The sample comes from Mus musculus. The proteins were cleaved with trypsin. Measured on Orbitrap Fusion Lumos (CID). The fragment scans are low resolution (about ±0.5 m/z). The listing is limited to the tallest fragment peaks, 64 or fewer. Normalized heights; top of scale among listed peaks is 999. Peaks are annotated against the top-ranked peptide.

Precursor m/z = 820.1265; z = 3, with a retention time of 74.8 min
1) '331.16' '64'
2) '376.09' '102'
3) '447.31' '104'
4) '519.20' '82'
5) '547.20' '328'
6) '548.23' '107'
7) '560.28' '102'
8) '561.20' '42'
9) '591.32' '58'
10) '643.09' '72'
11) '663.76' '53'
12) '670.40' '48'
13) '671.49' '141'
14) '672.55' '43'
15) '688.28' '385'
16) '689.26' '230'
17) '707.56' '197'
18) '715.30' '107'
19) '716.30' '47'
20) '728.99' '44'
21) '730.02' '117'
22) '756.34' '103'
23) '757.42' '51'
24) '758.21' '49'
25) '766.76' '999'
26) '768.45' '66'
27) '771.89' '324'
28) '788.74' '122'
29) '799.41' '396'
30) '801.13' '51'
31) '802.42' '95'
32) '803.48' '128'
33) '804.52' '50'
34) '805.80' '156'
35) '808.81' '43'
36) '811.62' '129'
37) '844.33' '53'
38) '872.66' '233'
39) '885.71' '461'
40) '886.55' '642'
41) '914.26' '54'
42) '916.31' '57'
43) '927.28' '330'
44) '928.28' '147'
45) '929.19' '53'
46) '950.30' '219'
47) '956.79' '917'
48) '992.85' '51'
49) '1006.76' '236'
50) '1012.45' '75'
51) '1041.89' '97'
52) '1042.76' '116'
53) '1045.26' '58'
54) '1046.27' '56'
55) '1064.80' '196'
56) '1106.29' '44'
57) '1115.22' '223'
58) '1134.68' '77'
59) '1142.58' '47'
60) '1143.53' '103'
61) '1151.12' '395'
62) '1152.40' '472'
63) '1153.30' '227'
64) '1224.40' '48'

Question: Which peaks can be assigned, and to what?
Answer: y1 at 376.09 | y2 at 447.31 | y3 at 560.28 | y4 at 688.28 | y5 at 803.48 | y6 at 916.31 | y9(2+) at 766.76 | y11(2+) at 872.66 | y13(2+) at 956.79 | y15(2+) at 1064.80 | b1 at 331.16 | b3 at 547.20 | b5 at 715.30 | b7 at 927.28 | b8(2+) at 643.09 | b9(2+) at 707.56 | b10(2+) at 771.89 | b12(2+) at 885.71 | b13(2+) at 950.30 | b14(2+) at 1006.76 | b15(2+) at 1041.89 | y4-H2O at 670.40 | a3 at 519.20 | b3+i at 548.23 | y3+i at 561.20 | b5+i at 716.30 | y5+i at 804.52 | b7+i at 928.28

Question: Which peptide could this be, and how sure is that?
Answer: (+229.16)-TSEPAPDK(+229.16)EELDQLAK(+229.16)
Estimated confidence: firm, 99%

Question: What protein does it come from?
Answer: Carboxypeptidase A1 (Cpa1, Q7TPZ8), residues 319 to 334.